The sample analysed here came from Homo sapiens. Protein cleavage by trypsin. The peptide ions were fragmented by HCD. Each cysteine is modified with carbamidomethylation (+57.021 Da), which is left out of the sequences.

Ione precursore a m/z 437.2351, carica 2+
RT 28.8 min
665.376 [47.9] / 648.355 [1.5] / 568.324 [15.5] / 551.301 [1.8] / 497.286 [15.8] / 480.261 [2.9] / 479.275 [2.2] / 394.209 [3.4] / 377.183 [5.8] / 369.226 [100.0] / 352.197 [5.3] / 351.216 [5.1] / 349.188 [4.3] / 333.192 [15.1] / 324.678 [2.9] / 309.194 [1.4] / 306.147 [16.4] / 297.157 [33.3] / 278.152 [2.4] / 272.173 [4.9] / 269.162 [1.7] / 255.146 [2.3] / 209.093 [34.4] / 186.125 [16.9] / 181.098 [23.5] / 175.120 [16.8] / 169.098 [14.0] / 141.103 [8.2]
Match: (pyro)-QPPAQPPR (99%)
Modified residues: cyclisation to pyroglutamate on the N-terminus; Molecular formula: C39H60N12O11; Error: +5.9 ppm; Matched intensity: 95%
Interpreted peaks:
internal PA-CO: 141.10
internal PA: 169.10
y1: 175.12
a2: 181.10
b2: 209.09
y2-NH3: 255.15
y2: 272.17
a3: 278.15
internal PAQ: 297.16
b3: 306.15
y6-NH3 2+: 324.68
y6 2+: 333.19
a4: 349.19
y3-H2O: 351.22
y3-NH3: 352.20
y3: 369.23
b4: 377.18
internal PPAQ: 394.21
y4-H2O: 479.28
y4-NH3: 480.26
y4: 497.29
y5-NH3: 551.30
y5: 568.32
y6-NH3: 648.36
y6: 665.38